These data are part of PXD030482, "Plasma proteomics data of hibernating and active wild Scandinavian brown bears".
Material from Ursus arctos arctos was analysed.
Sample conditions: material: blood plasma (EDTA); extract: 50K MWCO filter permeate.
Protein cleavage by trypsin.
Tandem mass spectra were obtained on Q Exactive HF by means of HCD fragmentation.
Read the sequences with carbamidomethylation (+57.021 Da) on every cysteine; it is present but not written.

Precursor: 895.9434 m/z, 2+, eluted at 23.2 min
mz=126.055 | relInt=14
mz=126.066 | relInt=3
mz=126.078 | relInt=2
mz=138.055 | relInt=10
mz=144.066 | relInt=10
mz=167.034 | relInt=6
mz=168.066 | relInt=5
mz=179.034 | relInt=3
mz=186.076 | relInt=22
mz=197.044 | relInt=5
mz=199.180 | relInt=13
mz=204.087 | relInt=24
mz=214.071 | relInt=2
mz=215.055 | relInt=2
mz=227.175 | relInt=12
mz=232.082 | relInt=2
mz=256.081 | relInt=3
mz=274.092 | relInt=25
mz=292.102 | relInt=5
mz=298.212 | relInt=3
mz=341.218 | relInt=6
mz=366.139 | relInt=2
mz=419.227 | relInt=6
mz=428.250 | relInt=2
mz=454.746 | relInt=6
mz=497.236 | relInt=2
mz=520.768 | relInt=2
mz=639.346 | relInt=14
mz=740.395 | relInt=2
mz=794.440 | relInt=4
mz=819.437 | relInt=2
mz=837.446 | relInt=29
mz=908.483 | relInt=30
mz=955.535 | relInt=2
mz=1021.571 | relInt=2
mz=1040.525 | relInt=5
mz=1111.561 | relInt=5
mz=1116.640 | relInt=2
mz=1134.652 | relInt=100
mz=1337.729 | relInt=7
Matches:
- IIAPTPNSPPK and O-linked sugar of composition HexNAc1Hex1NeuAc1 (+656.228 Da), position not fixed by the fragments: very likely, 90%
Measured neutral mass: 1789.872 Da
Labelled peaks: 341.218 y3, 428.250 y4, 639.346 y6, 740.395 y7, 837.446 y8, 419.227 y8^2+, 908.483 y9, 454.746 y9^2+, 1021.571 y10, 227.175 b2, 298.212 b3, 794.440 b8, 819.437 y8-H2O, 199.180 a2, 138.055 ox HexNAc fragment, 144.066 ox HexNAc fragment, 168.066 ox HexNAc-2H2O, 186.076 ox HexNAc-H2O, 204.087 ox HexNAc, 274.092 ox NeuAc-H2O, 292.102 ox NeuAc, 366.139 ox HexHexNAc, 1134.652 Y0, 1337.729 Y1, 497.236 int. PTPNS